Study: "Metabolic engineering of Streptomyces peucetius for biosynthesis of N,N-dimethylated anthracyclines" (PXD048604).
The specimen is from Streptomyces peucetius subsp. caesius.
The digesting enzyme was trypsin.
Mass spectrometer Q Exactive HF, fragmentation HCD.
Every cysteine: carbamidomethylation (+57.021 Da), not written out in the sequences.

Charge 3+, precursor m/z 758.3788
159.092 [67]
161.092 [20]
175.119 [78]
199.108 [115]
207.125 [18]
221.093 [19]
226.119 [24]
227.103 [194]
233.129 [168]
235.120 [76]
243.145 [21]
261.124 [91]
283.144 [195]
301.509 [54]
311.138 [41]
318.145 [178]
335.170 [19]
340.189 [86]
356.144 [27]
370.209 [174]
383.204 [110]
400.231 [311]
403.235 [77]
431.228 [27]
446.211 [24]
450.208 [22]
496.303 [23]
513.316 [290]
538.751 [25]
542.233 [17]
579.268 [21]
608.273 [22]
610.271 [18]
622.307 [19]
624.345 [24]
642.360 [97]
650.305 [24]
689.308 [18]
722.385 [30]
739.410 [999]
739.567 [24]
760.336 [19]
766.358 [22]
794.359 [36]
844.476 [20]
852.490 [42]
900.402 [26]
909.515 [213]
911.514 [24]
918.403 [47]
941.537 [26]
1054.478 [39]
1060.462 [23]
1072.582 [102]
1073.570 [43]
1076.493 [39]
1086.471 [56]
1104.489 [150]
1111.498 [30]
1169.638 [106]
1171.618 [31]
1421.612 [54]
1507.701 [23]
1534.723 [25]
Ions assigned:
- y1 +R, 175.119
- y4 +PGA, 400.231
- y5 +L, 513.316
- y6 +E, 642.360
- y7 +P, 739.410
- y7++, 370.209
- y8 +L, 852.490
- y9 +G, 909.515
- y10 +Y, 1072.582
- y11 +P, 1169.638
- b2 +FY, 311.138
- b6, 689.308
- b7 +A, 760.336
- b9 +GT, 918.403
- b10 +W, 1104.489
- b13 +PYG, 1421.612
- b14 +L, 1534.723
- y4-NH3, 383.204
- y6-H2O, 624.345
- y7-NH3, 722.385
- b9-H2O, 900.402
- b10-H2O, 1086.471
- a2, 283.144
- a10, 1076.493
- internal PE-CO, 199.108
- internal PH-CO, 207.125
- internal YG, 221.093
- internal PGA, 226.119
- internal PE, 227.103
- internal PY-CO, 233.129
- internal PH, 235.120
- internal PY, 261.124
- internal PYG, 318.145
- internal LPE, 340.189
- internal PYGL, 431.228
- internal PHAGTW, 650.305
- immonium W, 159.092
Peptide: FYGSPHAGTWPYGLPELPGAR
Conf.: secure
Theoretical neutral mass: 2272.1065 Da; Mass error: +3.5 ppm; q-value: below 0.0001; Neutral mass: 2272.115 Da